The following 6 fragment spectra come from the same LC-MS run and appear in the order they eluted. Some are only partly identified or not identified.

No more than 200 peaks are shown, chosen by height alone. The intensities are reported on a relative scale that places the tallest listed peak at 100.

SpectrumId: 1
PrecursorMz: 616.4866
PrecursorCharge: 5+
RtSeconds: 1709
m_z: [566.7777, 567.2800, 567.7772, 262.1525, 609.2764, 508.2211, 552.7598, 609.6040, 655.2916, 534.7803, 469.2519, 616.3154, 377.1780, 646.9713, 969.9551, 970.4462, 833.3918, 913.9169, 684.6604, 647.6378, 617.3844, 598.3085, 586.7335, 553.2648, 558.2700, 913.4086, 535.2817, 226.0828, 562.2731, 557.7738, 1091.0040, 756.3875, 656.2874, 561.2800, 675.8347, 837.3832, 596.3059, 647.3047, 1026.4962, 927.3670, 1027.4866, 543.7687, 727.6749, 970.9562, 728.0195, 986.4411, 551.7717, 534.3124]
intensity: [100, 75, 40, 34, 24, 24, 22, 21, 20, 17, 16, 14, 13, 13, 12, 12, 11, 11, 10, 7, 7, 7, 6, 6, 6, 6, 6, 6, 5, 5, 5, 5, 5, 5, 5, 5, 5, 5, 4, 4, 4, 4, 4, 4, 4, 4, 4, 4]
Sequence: HNLC[Carbamidomethyl]GESEKEQIREDILENQFMDSR with an M+1 precursor (85%)
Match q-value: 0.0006 | Source protein: Glutathione S-transferase Mu 2 (GSTM2, P28161) | Position in protein: 84-108 | Observed mass: 3077.397 Da (M+1 peak) | Residues whose order the peaks leave open: H1-E8, K9-D15, N19-Q20, S24-R25
Identified fragments:
262.1525	y2+
609.2764	b15+++
508.2211	y4+
655.2916	y5+
377.1780	y3+
646.9713	b16+++
969.9551	b16++
913.9169	b15++ iso1
684.6604	b17+++
647.6378	b16+++ iso2
913.4086	b15++
1091.0040	b18++
647.3047	b16+++ iso1
1026.4962	b17++
927.3670	b8+
727.6749	b18+++

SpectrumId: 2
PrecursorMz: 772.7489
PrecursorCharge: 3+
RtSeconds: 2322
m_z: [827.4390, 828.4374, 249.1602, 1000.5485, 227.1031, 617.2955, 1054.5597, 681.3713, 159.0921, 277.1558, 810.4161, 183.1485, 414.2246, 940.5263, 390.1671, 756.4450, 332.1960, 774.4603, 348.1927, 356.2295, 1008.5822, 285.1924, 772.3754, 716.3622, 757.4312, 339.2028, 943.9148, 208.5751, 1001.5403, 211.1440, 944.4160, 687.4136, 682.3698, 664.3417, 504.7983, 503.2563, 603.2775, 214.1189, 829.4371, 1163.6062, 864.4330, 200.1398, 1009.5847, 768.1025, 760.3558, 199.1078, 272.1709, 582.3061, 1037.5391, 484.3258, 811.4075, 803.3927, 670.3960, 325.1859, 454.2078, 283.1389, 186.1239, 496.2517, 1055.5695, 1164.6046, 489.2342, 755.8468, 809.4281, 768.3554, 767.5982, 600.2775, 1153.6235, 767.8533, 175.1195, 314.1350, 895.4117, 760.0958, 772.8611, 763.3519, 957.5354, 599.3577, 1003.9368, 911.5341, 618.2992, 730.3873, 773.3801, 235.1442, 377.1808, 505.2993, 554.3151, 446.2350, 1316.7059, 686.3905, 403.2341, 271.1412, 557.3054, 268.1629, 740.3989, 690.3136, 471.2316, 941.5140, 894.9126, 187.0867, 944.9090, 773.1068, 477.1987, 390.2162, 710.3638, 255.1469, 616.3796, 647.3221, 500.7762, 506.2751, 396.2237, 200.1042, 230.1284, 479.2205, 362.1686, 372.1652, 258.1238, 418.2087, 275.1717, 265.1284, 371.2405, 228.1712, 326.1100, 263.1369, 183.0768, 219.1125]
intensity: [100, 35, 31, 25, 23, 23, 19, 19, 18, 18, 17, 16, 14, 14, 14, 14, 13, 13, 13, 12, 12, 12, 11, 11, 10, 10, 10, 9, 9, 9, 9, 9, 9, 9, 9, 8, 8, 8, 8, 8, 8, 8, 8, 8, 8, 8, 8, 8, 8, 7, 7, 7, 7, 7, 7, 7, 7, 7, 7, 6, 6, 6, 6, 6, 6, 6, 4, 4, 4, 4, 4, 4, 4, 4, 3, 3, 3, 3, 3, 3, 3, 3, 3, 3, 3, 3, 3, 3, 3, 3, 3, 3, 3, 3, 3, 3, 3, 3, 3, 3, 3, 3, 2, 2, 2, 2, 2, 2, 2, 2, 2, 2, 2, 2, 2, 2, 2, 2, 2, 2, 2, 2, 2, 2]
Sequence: [Carbamyl]-LKAFLASPEYVNLPINGNGKQ (80%); else LK[Carbamyl]AFLASPEYVNLPINGNGKQ (5%)
Positional isomers that this scan does not fully resolve.
Source protein: Glutathione S-transferase P (GSTP1, P09211) | Position in protein: 190-210 | Observed mass: 2315.225 Da
Identified fragments (top candidate):
827.4390	y8+
828.4374	y8+ iso1
1000.5485	b9+
227.1031	internal PE
617.2955	y6+
1054.5597	y10+
810.4161	y8-NH3+
183.1485	internal LP-CO
414.2246	y8++
940.5263	y9+
390.1671	internal PEY
756.4450	b7-H2O+
332.1960	y3+
774.4603	b7+
356.2295	b3+
285.1924	b2+
716.3622	internal PEYVNL
757.4312	b7-NH3+
339.2028	b3-NH3+
211.1440	internal LP
687.4136	b6+
503.2563	y5+
603.2775	internal PEYVN
214.1189	internal VN
829.4371	y8+ iso2
1163.6062	b10+
200.1398	internal KA
199.1078	internal PE-CO
582.3061	b10++
1037.5391	y10-NH3+
670.3960	b6-NH3+
325.1859	internal NLP
186.1239	internal GK
496.2517	internal PINGN
1055.5695	y10+ iso1
1164.6046	b10+ iso1
489.2342	internal PEYV
600.2775	y6-NH3+
1153.6235	y11+
314.1350	internal SPE
599.3577	b5-NH3+
618.2992	y6+ iso1
730.3873	y7+
235.1442	internal YV-CO
377.1808	internal YVN
446.2350	y4+
1316.7059	y12+
403.2341	internal AFLA
268.1629	b2-NH3+
477.1987	internal SPEY
616.3796	b5+
500.7762	b9++
275.1717	y2+
263.1369	internal YV
219.1125	internal AF

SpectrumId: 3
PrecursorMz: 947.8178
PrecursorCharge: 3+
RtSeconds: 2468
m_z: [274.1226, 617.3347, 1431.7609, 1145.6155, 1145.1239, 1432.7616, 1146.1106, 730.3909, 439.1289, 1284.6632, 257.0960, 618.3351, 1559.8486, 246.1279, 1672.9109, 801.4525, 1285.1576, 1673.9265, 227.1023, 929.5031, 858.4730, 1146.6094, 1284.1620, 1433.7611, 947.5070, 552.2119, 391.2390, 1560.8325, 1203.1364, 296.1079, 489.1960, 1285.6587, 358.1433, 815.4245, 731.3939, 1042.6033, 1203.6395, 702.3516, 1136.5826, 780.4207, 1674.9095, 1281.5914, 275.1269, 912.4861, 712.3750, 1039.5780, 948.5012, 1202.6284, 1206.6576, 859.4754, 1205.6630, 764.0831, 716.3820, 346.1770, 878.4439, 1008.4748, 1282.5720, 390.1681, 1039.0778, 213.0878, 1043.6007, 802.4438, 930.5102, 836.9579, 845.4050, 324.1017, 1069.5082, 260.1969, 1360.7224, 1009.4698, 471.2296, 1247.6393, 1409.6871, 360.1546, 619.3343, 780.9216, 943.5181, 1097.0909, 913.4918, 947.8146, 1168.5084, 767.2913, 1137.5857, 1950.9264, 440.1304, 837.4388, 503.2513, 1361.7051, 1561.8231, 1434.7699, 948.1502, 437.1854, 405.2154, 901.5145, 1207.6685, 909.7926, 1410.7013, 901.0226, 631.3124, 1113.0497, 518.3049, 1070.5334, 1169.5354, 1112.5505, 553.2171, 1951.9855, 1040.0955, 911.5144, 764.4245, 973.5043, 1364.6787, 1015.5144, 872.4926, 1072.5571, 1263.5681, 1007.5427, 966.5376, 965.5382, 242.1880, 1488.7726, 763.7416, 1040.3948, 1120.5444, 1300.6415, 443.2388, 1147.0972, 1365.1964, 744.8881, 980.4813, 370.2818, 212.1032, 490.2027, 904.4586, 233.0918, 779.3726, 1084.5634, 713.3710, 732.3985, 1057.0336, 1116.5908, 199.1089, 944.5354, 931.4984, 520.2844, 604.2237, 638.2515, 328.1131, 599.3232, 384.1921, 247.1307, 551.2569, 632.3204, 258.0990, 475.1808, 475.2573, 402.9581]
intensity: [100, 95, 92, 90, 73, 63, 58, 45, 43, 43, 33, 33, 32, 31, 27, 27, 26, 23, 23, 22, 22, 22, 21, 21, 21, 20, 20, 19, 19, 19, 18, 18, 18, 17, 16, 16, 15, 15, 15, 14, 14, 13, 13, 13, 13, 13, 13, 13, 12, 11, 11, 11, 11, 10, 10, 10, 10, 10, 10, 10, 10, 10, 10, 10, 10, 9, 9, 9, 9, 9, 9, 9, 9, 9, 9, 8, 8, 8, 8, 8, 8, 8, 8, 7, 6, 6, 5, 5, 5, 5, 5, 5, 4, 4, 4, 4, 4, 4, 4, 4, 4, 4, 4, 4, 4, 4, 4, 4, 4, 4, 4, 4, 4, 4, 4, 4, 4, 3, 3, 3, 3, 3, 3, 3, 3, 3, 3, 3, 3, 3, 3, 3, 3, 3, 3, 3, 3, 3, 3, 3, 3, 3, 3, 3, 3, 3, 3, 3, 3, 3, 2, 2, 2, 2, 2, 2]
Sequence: LC[Carbamidomethyl]YDPDFEKLKPEYLQALPEMLK with an M+1 precursor (99%)
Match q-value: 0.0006 | Source protein: Glutathione S-transferase Mu 2 (GSTM2, P28161) | Position in protein: 114-136 | Observed mass: 2840.432 Da (M+1 peak) | Residues whose order the peaks leave open: P5-D6, P12-E13, A17-L18, L22-K23
Identified fragments:
274.1226	b2+
617.3347	y5+
1431.7609	y12+
1145.6155	y19++ iso1
1145.1239	y19++
1432.7616	y12+ iso1
1146.1106	y19++ iso2
439.1289	internal C[Carbamidomethyl]YD
1284.6632	y21++ iso1
618.3351	y5+ iso1
1559.8486	y13+
246.1279	a2+
1672.9109	y14+
801.4525	y7+
1285.1576	y21++ iso2
1673.9265	y14+ iso1
227.1023	internal PE
929.5031	y8+
1146.6094	y19++ iso3
1284.1620	y21++
1433.7611	y12+ iso2
552.2119	b4+
391.2390	y3+
1203.1364	y20++ iso1
296.1079	internal C[Carbamidomethyl]Y-CO
489.1960	internal PDFE
1285.6587	y21++ iso3
358.1433	internal PEM
1042.6033	y9+
1203.6395	y20++ iso2
702.3516	internal PEYLQA
1136.5826	y19-NH3++
780.4207	y13++
1281.5914	b10+
275.1269	b2+ iso1
912.4861	y8-NH3+
1039.5780	y17++ iso1
1202.6284	y20++
1206.6576	y10+ iso1
1205.6630	y10+
716.3820	y12++
390.1681	internal PEY
1039.0778	y17++
213.0878	internal DP
1043.6007	y9+ iso1
930.5102	y8+ iso1
836.9579	y14++
324.1017	internal C[Carbamidomethyl]Y
260.1969	y2+
471.2296	internal LPEM
1409.6871	b11+
360.1546	internal PDF
619.3343	y5+ iso2
780.9216	y13++ iso1
913.4918	y8-NH3+ iso1
1168.5084	b9+
440.1304	internal C[Carbamidomethyl]YD iso1
503.2513	y4-NH3+
1434.7699	y12+ iso3
437.1854	b3+
405.2154	internal FEK
1207.6685	y10+ iso2
909.7926	y22+++
1410.7013	b11+ iso1
901.0226	y15++
631.3124	internal PEYLQ
1113.0497	b18++ iso1
1112.5505	b18++
553.2171	b4+ iso1
911.5144	y8-H2O+
1263.5681	b10-H2O+
965.5382	y16++
242.1880	y2-H2O+
1040.3948	b8+
370.2818	internal KLK
490.2027	internal PDFE iso1
199.1089	internal PE-CO
520.2844	y4+
328.1131	internal DPD
599.3232	y5-H2O+
247.1307	a2+ iso1
632.3204	internal PEYLQ iso1
475.1808	internal DPDF

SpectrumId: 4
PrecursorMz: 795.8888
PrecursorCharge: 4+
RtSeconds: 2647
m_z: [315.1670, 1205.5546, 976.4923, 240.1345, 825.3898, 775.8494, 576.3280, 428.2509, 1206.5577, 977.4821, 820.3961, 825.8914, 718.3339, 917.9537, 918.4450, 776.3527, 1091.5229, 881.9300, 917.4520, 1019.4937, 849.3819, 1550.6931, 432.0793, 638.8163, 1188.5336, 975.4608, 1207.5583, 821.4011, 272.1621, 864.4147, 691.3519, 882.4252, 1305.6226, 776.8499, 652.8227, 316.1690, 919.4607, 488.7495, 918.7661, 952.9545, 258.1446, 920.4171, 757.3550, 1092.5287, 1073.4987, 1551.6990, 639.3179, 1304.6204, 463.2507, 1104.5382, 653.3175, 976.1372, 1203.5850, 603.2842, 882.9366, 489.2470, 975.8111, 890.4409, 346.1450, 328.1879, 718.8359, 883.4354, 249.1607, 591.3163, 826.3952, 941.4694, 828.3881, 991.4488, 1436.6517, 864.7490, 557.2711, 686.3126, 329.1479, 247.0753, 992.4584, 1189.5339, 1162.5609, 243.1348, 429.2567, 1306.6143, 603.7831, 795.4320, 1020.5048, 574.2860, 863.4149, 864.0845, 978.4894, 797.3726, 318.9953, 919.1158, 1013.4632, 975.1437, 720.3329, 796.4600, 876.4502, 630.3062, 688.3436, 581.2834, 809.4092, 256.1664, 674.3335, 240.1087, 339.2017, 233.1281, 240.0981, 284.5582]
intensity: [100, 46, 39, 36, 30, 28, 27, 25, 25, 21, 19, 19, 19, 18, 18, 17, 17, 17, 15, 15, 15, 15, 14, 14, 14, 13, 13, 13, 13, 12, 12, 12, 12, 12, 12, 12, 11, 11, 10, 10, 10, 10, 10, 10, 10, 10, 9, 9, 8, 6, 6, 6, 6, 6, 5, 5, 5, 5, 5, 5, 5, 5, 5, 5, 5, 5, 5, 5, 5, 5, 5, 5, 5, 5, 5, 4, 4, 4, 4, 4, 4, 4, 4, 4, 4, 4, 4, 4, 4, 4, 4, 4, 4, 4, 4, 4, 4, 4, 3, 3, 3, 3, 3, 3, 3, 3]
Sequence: [Carbamyl]-TLGLYGKDQQEAALVDMVNDGVEDLRC[Carbamidomethyl]K (90%)
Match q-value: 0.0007 | Source protein: Glutathione S-transferase P (GSTP1, P09211) | Position in protein: 76-103 | Observed mass: 3179.526 Da | Residues whose order the peaks leave open: T1-L2, G6-Q10, R26-K28
Identified fragments:
315.1670	b3+
1205.5546	y10+
976.4923	y8+
240.1345	b2-H2O+
825.3898	y14++
775.8494	y13++
576.3280	y4+
428.2509	b4+
1206.5577	y10+ iso1
820.3961	y6+
825.8914	y14++ iso1
718.3339	y12++
917.9537	y16++ iso1
776.3527	y13++ iso1
1091.5229	y9+
881.9300	y15++
917.4520	y16++
1550.6931	y13+
638.8163	b11++
1188.5336	y10-NH3+
1207.5583	y10+ iso2
821.4011	y6+ iso1
864.4147	y23+++ iso1
691.3519	y5+
882.4252	y15++ iso1
1305.6226	y11+ iso1
776.8499	y13++ iso2
652.8227	y11++
316.1690	b3+ iso1
919.4607	y7+
488.7495	y8++
952.9545	y17++
258.1446	b2+
1092.5287	y9+ iso1
1073.4987	y9-H2O+
1551.6990	y13+ iso1
639.3179	b11++ iso1
1304.6204	y11+
463.2507	y3+
603.2842	y10++
489.2470	y8++ iso1
346.1450	internal VDM
328.1879	internal LVD
718.8359	y12++ iso1
591.3163	b5+
826.3952	y14++ iso2
864.7490	y23+++ iso2
329.1479	internal QEA
247.0753	internal DM
1189.5339	y10-NH3+ iso1
429.2567	b4+ iso1
603.7831	y10++ iso1
574.2860	b10++
864.0845	y23+++
975.1437	y26+++
630.3062	b11-NH3++
256.1664	internal AAL
674.3335	b12++

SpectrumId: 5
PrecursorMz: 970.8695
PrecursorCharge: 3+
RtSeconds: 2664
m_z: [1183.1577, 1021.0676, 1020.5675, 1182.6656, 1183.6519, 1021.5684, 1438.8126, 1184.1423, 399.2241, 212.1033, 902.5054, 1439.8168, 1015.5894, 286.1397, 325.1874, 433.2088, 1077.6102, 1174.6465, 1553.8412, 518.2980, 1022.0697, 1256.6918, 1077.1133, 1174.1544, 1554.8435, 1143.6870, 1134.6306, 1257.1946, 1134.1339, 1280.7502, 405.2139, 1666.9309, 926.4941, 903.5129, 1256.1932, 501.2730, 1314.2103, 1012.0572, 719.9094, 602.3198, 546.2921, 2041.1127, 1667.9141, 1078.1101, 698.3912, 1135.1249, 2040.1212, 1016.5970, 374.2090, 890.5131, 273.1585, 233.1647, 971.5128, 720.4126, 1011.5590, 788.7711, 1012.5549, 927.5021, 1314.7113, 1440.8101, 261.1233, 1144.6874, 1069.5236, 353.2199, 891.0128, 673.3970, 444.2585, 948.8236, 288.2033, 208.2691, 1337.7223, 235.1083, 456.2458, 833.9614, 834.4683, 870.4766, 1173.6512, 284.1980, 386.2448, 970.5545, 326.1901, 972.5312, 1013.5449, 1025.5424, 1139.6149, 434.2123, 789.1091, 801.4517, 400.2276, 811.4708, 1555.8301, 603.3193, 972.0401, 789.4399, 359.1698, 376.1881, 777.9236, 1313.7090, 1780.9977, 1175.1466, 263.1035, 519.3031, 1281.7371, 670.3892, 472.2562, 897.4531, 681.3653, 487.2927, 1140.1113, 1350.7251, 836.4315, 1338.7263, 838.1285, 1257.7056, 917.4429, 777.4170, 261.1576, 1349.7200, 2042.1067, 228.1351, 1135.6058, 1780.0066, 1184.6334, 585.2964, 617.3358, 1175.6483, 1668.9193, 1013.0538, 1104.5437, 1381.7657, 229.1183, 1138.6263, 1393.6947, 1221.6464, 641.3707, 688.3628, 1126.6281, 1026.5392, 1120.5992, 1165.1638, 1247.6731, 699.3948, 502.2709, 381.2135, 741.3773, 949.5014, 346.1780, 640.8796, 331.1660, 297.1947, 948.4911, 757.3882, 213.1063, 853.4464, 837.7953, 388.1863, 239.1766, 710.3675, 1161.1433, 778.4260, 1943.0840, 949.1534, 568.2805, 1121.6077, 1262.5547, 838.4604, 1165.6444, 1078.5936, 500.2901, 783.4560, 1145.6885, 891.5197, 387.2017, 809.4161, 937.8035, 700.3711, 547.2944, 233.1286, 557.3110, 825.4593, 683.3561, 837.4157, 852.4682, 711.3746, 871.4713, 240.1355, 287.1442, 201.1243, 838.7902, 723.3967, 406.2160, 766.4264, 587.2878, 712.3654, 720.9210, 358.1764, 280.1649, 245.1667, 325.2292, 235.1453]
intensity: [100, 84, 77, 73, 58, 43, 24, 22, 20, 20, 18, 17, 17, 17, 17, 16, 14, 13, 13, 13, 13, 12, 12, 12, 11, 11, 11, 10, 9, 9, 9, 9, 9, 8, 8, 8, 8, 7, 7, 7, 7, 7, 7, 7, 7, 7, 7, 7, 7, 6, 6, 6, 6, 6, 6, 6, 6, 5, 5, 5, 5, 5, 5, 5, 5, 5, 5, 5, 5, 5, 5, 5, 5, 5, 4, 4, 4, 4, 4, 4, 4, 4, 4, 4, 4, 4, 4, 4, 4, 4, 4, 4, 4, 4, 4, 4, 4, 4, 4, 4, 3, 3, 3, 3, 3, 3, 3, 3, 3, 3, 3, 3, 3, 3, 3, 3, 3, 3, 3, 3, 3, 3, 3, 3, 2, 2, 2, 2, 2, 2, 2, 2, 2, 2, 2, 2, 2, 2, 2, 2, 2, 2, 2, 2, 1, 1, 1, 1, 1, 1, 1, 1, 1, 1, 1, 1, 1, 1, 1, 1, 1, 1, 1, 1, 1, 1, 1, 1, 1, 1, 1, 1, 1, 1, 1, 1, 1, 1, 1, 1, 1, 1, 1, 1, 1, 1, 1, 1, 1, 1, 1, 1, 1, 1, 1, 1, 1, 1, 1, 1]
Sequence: LGLDFPNLPYLIDGTHKITQSNAILR with an M+1 precursor (99%)
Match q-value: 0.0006 | Source protein: Glutathione S-transferase Mu 2 (GSTM2, P28161) | Position in protein: 53-78 | Observed mass: 2909.587 Da (M+1 peak) | Residues whose order the peaks leave open: L1-L3, G14-T15, S21-I24, L25-R26
Identified fragments:
1183.1577	y21++ iso1
1021.0676	y18++ iso1
1020.5675	y18++
1182.6656	y21++
1183.6519	y21++ iso2
1021.5684	y18++ iso2
1438.8126	y13+
399.2241	b4+
212.1033	internal PN
902.5054	y8+
1439.8168	y13+ iso1
1015.5894	y9+
286.1397	internal GLD
325.1874	internal PNL
433.2088	internal GLDF
1077.6102	y19++ iso1
1174.6465	y21-NH3++ iso1
1553.8412	y14+
518.2980	a5+
1022.0697	y18++ iso3
1256.6918	y22++ iso1
1077.1133	y19++
1174.1544	y21-NH3++
1554.8435	y14+ iso1
1143.6870	y10+
1134.6306	y20++ iso1
1257.1946	y22++ iso2
1134.1339	y20++
1280.7502	y11+
1666.9309	y15+
903.5129	y8+ iso1
1256.1932	y22++
1314.2103	y23++ iso1
1012.0572	y18-H2O++ iso1
719.9094	y13++
602.3198	internal PYLID
546.2921	b5+
2041.1127	y18+ iso1
1078.1101	y19++ iso2
698.3912	internal PNLPYL
1135.1249	y20++ iso2
2040.1212	y18+
1016.5970	y9+ iso1
374.2090	internal LPY
890.5131	y16++
720.4126	y13++ iso1
1011.5590	y18-H2O++
1012.5549	y18-H2O++ iso2
1314.7113	y23++ iso2
1440.8101	y13+ iso2
261.1233	internal PY
1144.6874	y10+ iso1
891.0128	y16++ iso1
673.3970	y6+
288.2033	y2+
235.1083	internal DF-CO
833.9614	y15++
834.4683	y15++ iso1
870.4766	b8+
1173.6512	y21-H2O++
284.1980	b3+
326.1901	internal PNL iso1
434.2123	internal GLDF iso1
801.4517	y7+
400.2276	b4+ iso1
603.3193	internal PYLID iso1
359.1698	internal FPN
376.1881	internal LDF
777.9236	y14++ iso1
1313.7090	y23++
1780.9977	y16+ iso1
1175.1466	y21-NH3++ iso2
263.1035	internal DF
519.3031	a5+ iso1
472.2562	internal FPNL
487.2927	internal LPYL
1257.7056	y22++ iso3
777.4170	y14++
2042.1067	y18+ iso2
228.1351	internal NL
1780.0066	y16+
1175.6483	y21-NH3++ iso3
1013.0538	y18-H2O++ iso3
229.1183	internal LD
1247.6731	y22-NH3++
699.3948	internal PNLPYL iso1
381.2135	b4-H2O+
949.5014	b9-H2O+
640.8796	y11++
757.3882	b7+
213.1063	internal PN iso1
853.4464	b8-NH3+
778.4260	y14++ iso2
1943.0840	y17+
783.4560	y7-H2O+
1145.6885	y10+ iso2
891.5197	y16++ iso2
547.2944	b5+ iso1
233.1286	internal PY-CO
825.4593	y15-NH3++
852.4682	b8-H2O+
287.1442	internal GLD iso1
201.1243	internal LD-CO
720.9210	y13++ iso2

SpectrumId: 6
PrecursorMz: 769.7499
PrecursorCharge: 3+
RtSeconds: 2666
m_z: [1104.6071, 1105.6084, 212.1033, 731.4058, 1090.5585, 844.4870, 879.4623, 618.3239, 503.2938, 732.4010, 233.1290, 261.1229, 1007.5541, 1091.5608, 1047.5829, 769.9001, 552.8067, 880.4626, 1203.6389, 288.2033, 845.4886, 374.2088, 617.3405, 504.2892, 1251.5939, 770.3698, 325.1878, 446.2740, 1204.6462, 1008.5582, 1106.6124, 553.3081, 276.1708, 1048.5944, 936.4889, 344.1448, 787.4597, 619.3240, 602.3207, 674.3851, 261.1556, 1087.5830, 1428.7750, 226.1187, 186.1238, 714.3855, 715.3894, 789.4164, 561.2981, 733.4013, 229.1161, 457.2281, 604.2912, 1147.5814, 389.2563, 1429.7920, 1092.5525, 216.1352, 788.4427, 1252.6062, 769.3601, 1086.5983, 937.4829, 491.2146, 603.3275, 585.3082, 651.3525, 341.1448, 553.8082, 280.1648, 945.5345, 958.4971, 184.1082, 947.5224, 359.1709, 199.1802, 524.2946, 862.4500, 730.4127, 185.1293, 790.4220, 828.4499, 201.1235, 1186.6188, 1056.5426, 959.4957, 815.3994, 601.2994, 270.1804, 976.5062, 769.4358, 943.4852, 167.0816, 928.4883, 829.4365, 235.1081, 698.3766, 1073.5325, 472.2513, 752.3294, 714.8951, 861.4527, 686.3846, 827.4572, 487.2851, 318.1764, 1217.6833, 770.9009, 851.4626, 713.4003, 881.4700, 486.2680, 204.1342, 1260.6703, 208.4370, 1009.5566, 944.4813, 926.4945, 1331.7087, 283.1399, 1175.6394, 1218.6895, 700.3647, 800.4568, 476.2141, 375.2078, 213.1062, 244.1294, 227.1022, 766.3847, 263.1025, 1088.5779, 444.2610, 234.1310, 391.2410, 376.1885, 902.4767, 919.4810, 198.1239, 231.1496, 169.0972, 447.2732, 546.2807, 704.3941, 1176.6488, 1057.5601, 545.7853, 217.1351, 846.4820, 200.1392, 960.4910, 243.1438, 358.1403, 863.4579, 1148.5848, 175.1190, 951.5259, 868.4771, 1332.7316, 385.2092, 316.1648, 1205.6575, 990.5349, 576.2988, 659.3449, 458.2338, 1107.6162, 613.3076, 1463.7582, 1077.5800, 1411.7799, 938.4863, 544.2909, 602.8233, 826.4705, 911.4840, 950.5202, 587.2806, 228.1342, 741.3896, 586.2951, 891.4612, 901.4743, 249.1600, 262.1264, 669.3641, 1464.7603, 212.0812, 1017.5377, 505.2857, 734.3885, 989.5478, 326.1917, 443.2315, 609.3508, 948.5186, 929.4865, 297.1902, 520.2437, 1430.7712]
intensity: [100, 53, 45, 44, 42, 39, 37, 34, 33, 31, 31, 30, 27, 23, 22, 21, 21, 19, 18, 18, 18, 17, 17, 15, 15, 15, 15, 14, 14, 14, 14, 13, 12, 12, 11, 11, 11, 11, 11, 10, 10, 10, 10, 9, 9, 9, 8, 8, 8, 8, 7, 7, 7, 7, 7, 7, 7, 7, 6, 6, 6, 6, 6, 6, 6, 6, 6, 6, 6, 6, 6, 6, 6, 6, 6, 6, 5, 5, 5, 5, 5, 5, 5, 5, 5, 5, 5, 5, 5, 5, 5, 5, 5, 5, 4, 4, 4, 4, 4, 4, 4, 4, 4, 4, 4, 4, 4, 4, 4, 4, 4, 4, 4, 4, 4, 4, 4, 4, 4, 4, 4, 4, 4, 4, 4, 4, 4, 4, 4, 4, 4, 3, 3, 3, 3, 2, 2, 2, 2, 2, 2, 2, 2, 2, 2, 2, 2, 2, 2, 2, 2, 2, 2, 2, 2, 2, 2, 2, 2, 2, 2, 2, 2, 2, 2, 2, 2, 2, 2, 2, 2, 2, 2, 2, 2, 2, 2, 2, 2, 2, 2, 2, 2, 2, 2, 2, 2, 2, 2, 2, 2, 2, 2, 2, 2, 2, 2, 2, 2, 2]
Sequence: FKLDLDFPNLPYLLDGK[Carbamidomethyl]NK (45%); else FKLDLDFPNLPYLLDGKNK[Carbamidomethyl] (25%)
Positional isomers that this scan does not fully resolve.
Observed mass: 2306.228 Da
Identified fragments (top candidate):
1104.6071	y9+
1105.6084	y9+ iso1
212.1033	internal PN
731.4058	y6+
1090.5585	b9+
844.4870	y7+
879.4623	b7+
618.3239	y5+
503.2938	y4+
233.1290	internal PY-CO
261.1229	internal PY
1007.5541	y8+
1091.5608	b9+ iso1
552.8067	y9++
880.4626	b7+ iso1
1203.6389	b10+
845.4886	y7+ iso1
374.2088	internal LPY
504.2892	b4+
325.1878	internal PNL
446.2740	y3+
1204.6462	b10+ iso1
1008.5582	y8+ iso1
1106.6124	y9+ iso2
553.3081	y9++ iso1
276.1708	b2+
344.1448	internal DLD
619.3240	y5+ iso1
602.3207	b10++
261.1556	y2+
1087.5830	y9-NH3+
1428.7750	y12+
186.1238	b3-H2O++
714.3855	b6-H2O+
457.2281	internal LDLD
389.2563	b3+
788.4427	y13++
1086.5983	y9-H2O+
491.2146	internal DLDF
585.3082	internal PNLPY
553.8082	y9++ iso2
958.4971	b8-H2O+
184.1082	internal PN-CO
359.1709	internal FPN
862.4500	b7-NH3+
1186.6188	b10-NH3+
959.4957	b8-H2O+ iso1
601.2994	y5-NH3+
976.5062	b8+
235.1081	internal DF-CO
1073.5325	b9-NH3+
861.4527	b7-H2O+
827.4572	y7-NH3+
1217.6833	y10+
851.4626	a7+
713.4003	y6-H2O+
881.4700	b7+ iso2
486.2680	b4-H2O+
1009.5566	y8+ iso2
1175.6394	a10+
1218.6895	y10+ iso1
213.1062	internal PN iso1
244.1294	y2-NH3+
263.1025	internal DF
1088.5779	y9-NH3+ iso1
234.1310	internal PY-CO iso1
376.1885	internal LDF
902.4767	y15++
447.2732	y3+ iso1
1176.6488	a10+ iso1
545.7853	b9++
200.1392	internal NL-CO
960.4910	b8-H2O+ iso2
243.1438	y2-H2O+
863.4579	b7-NH3+ iso1
1205.6575	b10+ iso2
990.5349	y8-NH3+
659.3449	internal PYLLDG
458.2338	internal LDLD iso1
1107.6162	y9+ iso3
1463.7582	b12+
1411.7799	y12-NH3+
544.2909	y9-NH3++
602.8233	b10++ iso1
826.4705	y7-H2O+
228.1342	internal NL
262.1264	internal PY iso1
1464.7603	b12+ iso1
989.5478	y8-H2O+
326.1917	internal PNL iso1
609.3508	y10++
948.5186	a8+

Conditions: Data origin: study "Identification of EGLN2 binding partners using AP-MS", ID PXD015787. Organism: Homo sapiens. Experimental condition: material: cell lysate GST pull-down; extract: GST affinity purification, tryptic peptides. Proteolytic enzyme: trypsin. Precursors were fragmented using HCD; instrument: Q Exactive.